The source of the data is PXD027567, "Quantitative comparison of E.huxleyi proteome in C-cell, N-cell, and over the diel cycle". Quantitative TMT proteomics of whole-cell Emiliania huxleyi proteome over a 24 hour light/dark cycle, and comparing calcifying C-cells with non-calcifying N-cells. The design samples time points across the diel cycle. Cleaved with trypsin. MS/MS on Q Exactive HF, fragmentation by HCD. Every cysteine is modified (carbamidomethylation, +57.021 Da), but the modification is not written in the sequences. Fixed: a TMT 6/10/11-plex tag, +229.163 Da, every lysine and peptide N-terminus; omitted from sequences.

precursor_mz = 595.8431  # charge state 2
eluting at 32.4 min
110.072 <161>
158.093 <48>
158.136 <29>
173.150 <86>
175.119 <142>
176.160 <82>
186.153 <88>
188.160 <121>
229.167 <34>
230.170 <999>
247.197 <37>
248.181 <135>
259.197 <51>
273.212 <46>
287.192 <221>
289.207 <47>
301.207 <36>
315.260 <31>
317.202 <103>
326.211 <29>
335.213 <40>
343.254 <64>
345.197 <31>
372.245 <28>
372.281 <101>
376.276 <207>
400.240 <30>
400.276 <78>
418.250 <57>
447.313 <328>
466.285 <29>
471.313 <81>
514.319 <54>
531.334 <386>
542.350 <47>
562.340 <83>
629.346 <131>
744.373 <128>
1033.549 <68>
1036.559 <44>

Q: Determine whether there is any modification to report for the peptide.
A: No, nothing to report.

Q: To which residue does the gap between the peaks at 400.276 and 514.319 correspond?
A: Taking the difference yields 114.043, in agreement with asparagine (N), residue mass 114.043.

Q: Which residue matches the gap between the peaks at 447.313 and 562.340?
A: Observed difference: 115.027. Matching residue: aspartate (D). Residue mass: 115.027.

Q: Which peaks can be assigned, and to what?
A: 230.170 [tag ion] | 259.197 [a1] | 287.192 [b1] | 372.281 [a2] | 376.276 [y1] | 400.276 [b2] | 447.313 [y2] | 514.319 [b3] | 562.340 [y3] | 629.346 [b4] | 744.373 [b5]

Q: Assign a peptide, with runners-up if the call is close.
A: {"GINDDAK": "99%"}

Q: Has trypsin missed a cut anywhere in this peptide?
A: No.

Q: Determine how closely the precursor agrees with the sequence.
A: The calculated m/z is 595.8427, so the error is +0.7 ppm.